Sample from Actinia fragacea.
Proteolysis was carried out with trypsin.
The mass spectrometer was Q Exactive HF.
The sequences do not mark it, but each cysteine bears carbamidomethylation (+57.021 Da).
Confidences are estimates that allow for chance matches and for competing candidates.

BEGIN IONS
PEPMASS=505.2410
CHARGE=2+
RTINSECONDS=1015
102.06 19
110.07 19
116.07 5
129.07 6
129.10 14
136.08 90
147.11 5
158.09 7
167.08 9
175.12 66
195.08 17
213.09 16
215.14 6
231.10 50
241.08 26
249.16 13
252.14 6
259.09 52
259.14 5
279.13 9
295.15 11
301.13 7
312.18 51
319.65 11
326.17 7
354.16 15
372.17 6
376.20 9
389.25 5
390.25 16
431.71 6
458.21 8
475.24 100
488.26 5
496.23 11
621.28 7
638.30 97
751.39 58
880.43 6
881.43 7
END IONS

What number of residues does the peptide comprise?
7 residues.

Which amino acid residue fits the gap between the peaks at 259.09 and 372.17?
The spacing of 113.08 matches leucine or isoleucine (L/I), whose residue mass is 113.08.

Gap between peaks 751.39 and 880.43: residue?
Gap: 129.04 | Match: glutamate (E) | Residue mass: 129.04

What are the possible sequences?
EELYYHR
Confidence in the match: 99%

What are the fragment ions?
475.24 [y3+]; 638.30 [y4+]; 136.08 [imm(Y)]; 175.12 [y1+]; 751.39 [y5+]; 259.09 [b2+]; 312.18 [y2+]; 231.10 [a2+]; 241.08 [b2-H2O+]; 102.06 [a1+]; 110.07 [imm(H)]; 354.16 [b3-H2O+]; 319.65 [y4++]; 496.23 [precursor-H2O++]; 295.15 [y2-NH3+]; 376.20 [y5++]; 458.21 [y3-NH3+]; 301.13 [int. YH]; 621.28 [y4-NH3+]; 881.43 [y6+ isotope]; 158.09 [y1-NH3+]; 372.17 [b3+]; 880.43 [y6+]; 431.71 [y6-H2O++]

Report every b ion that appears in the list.
b2 and b3.